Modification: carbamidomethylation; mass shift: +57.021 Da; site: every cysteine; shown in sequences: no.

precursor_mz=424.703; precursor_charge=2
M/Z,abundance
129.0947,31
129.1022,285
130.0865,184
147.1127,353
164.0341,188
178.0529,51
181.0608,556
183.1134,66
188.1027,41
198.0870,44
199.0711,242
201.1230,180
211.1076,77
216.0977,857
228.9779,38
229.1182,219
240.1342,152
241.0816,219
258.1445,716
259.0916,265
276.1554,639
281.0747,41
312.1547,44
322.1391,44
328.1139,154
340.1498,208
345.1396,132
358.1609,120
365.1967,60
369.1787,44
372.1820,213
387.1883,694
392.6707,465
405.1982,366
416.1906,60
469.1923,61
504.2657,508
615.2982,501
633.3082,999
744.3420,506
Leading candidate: SQEVEEK [0.98]
Modifications: none
Chemical formula: C34H57N9O16
Monoisotopic mass: 847.3923 Da
Bonds covered: 5 of 6
Protein: Kinesin heavy chain isoform 5A (KIF5A, Q12840)
Protein's organism: Homo sapiens
Order taken from the database: S1-Q2
Peak assignments: y1 at 147.1127, y2 at 276.1554, y3 at 405.1982, y4 at 504.2657, y5 at 633.3082, b2 at 216.0977, b3 at 345.1396, y1-H2O at 129.1022, y1-NH3 at 130.0865, y2-H2O at 258.1445, y3-H2O at 387.1883, y5-H2O at 615.2982, y6-NH3 at 744.3420, y6-H2O 2+ at 372.1820, b2-H2O at 198.0870, b2-NH3 at 199.0711, b3-NH3 at 328.1139, a2 at 188.1027, precursor-NH3 2+ at 416.1906, int EV-CO at 201.1230, int EV-H2O at 211.1076, int EV at 229.1182, int EE-H2O at 241.0816, int EE at 259.0916, int EVE-H2O at 340.1498, int EVE at 358.1609

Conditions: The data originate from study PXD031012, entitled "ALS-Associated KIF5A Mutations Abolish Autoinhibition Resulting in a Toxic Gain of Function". Taxonomy: Homo sapiens. Sample details: strain: SK-N-AS; material: cell lysate; genotype: V5-KIF5A wild type; treatment: anti-V5 immunoprecipitation; time: 24 h after transfection; extract: V5 immunoprecipitate eluate; method: nanoLC C18, positive mode, DDA, Q Exactive. Enzymatic digestion was performed using trypsin.